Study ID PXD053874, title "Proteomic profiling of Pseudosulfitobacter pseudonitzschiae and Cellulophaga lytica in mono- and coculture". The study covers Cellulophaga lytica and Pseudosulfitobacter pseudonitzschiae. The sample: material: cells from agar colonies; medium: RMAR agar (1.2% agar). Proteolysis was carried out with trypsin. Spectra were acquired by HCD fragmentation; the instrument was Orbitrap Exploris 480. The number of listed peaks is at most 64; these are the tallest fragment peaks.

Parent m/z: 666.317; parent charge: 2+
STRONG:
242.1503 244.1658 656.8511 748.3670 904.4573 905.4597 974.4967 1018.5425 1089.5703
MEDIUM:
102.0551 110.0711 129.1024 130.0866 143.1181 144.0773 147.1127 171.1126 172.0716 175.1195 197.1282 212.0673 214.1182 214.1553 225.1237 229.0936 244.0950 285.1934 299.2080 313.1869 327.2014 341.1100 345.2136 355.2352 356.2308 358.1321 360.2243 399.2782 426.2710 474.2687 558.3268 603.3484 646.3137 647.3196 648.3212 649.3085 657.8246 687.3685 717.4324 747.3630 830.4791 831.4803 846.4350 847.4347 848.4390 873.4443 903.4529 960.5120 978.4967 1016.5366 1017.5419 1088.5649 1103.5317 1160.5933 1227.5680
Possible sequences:
#1 NGGETWENVTPK (0.99)
PTMs: none
Formula: C57H86N16O21
Calculated mass: 1330.6153 Da
Intensity explained: 27%
Backbone bonds with an ion: 9 of 11
From protein: Glycosyl hydrolase BNR repeat-containing protein (Celly_1541, F0R9N3)
Position in protein: 586-597
Organism: Cellulophaga lytica
What each peak is: y1 +K (147.1127) | y2 +P (244.1658) | y3 +T (345.2136) | y5 +NV (558.3268) | y6 +E (687.3685) | y7 +W (873.4443) | y8 +T (974.4967) | y9 +E (1103.5317) | b2 +NG (172.0716) | b3 +G (229.0936) | b4 +E (358.1321) | y1-18 (129.1024) | y1-17 (130.0866) | y3-18 (327.2014) | y4-18 (426.2710) | b3-17 (212.0673) | b4-17 (341.1100) | a2 (144.0773) | int GGE (244.0950) | imm(E) (102.0551)
Further peaks fit a co-eluting peptide: VAAALGVTGDAVER/2 at m/z 664.86, with b2 (171.1126) | y1 (175.1195) | b3 (242.1503) | b4 (313.1869) | y4 (474.2687) | y6 (646.3137) | y7 (747.3630) | y8 (846.4350) | y9 (903.4529) | y10 (1016.5366)